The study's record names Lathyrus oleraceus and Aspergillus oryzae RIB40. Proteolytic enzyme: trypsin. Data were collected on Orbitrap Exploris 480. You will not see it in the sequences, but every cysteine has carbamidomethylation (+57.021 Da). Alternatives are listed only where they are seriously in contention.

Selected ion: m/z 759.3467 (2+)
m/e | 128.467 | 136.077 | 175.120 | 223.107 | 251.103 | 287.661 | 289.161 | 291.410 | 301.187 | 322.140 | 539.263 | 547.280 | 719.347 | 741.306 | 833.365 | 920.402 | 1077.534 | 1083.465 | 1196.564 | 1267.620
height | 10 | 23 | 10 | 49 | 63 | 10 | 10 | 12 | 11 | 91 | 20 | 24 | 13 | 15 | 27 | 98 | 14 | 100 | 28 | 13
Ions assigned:
1083.465	y10
920.402	y9
322.140	b3
251.103	b2
223.107	a2
1196.564	y11
833.365	y8
547.280	y5
136.077	Imm-Y
175.120	y1
Peptide call: SYALYSNGDSVEGR, 99%
Mods: none | Calculated mass: 1516.6794 Da | Precursor mass error: -0.4 ppm | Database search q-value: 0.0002 | Measured neutral mass: 1516.679 Da